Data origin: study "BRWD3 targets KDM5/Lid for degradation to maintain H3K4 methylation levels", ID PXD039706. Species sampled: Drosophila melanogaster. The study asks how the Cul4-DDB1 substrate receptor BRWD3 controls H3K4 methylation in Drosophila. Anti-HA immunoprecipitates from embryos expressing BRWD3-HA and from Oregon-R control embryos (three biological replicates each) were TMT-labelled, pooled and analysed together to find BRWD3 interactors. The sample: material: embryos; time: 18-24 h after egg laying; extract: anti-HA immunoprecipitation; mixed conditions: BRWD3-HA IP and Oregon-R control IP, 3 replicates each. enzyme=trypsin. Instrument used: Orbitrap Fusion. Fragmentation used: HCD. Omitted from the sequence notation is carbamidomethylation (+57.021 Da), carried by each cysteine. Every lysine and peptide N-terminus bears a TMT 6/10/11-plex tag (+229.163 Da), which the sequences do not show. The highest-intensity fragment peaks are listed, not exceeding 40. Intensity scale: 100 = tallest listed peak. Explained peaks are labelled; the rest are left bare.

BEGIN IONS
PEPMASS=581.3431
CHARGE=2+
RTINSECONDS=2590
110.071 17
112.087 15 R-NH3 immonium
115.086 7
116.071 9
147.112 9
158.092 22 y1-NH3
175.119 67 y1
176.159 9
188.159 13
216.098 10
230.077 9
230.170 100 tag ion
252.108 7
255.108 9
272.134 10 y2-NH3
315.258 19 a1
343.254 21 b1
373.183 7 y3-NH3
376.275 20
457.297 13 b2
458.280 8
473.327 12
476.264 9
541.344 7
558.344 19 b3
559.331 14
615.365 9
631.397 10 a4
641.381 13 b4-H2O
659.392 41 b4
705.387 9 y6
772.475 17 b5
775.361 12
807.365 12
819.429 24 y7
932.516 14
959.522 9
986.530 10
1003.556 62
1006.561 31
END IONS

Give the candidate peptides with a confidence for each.
LNTTITNR
Confidence in the match: 0.99
Also possible: none

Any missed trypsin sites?
No, none.

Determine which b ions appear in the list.
b1, b2, b3, b4 and b5.